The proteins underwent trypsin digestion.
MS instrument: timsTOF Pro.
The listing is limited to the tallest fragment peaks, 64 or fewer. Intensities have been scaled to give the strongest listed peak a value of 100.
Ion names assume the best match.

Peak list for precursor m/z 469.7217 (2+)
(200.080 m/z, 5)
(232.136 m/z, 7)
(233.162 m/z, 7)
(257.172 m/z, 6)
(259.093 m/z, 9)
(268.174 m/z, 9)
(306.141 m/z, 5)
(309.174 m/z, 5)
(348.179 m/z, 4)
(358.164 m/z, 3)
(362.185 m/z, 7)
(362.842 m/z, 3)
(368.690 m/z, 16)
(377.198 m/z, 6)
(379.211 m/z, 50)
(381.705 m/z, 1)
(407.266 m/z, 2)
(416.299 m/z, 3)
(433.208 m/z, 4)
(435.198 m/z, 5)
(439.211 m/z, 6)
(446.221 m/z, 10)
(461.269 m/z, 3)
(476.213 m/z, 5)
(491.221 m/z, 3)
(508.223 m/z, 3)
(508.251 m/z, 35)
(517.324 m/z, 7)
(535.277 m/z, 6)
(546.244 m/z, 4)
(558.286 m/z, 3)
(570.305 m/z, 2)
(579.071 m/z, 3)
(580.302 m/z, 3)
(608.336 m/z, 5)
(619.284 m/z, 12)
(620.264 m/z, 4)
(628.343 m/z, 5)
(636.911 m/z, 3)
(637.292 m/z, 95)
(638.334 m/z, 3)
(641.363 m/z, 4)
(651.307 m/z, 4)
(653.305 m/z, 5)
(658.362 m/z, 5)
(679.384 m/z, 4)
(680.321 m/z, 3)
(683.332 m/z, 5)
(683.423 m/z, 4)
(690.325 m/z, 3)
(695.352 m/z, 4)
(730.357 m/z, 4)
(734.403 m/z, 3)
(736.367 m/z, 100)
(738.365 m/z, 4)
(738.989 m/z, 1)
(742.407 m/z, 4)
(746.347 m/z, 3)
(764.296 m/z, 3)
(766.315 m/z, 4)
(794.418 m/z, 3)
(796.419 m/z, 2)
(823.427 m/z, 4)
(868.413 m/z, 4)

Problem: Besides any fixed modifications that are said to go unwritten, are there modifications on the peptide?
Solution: No reportable modification.

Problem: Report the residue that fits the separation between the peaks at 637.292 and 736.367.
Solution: The distance between the peaks is 99.075, which fits the residue mass of valine (V), 99.068.

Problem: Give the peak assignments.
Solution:
  379.211 y(3)+
  508.251 y(4)+
  637.292 y(5)+
  736.367 y(6)+
  368.690 y(6)++
  362.185 y(3)-NH3+
  491.221 y(4)-NH3+
  619.284 y(5)-H2O+
  620.264 y(5)-NH3+
  259.093 int. EE
  358.164 int. VEE

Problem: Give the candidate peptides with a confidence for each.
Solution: AMVEEFGR
Confidence: 0.98

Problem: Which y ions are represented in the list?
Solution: y3, y4, y5 and y6.

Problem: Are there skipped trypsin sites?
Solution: No.

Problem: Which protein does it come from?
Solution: 1-acyl-sn-glycerol-3-phosphate acyltransferase (CCNA_01977, A0A0H3C8N9), residues 96 to 103.